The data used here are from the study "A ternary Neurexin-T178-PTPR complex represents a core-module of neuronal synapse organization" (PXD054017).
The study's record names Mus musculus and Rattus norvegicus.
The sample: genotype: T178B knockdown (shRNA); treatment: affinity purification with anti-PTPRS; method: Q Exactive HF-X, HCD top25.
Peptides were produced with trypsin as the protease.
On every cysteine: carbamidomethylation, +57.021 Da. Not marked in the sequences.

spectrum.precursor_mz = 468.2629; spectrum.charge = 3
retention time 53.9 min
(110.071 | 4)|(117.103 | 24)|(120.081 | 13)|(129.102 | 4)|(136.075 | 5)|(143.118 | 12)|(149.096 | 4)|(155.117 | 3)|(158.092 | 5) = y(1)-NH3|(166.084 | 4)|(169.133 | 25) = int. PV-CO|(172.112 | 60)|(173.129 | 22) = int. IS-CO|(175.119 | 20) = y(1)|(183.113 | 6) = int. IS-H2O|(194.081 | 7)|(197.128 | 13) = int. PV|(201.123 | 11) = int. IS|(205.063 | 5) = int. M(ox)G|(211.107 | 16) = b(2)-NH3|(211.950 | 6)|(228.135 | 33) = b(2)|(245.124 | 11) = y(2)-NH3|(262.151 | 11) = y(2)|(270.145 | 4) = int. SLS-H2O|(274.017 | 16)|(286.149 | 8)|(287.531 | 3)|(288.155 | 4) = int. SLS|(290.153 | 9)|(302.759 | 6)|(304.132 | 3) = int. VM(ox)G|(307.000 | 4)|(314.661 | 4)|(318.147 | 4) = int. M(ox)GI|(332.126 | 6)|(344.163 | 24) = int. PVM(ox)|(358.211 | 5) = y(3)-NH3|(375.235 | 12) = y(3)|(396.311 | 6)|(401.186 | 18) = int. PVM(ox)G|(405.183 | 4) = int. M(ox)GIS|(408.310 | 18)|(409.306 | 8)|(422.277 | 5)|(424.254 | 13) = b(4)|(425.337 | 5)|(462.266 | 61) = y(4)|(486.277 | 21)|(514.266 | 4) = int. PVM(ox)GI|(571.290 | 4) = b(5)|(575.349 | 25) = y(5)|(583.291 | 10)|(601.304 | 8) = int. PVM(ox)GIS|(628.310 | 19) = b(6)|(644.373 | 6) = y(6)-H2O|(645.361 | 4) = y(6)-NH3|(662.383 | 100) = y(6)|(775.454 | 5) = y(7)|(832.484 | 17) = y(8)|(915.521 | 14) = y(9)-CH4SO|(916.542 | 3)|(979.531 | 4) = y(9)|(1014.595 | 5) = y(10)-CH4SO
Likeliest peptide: VQPVM(ox)GISLSLSR
Conf.: very strong
Could also be: nothing close
Modified residues: oxidation on M5
Molecular formula: C60H107N17O19S
Cleavages seen: 10 of 12
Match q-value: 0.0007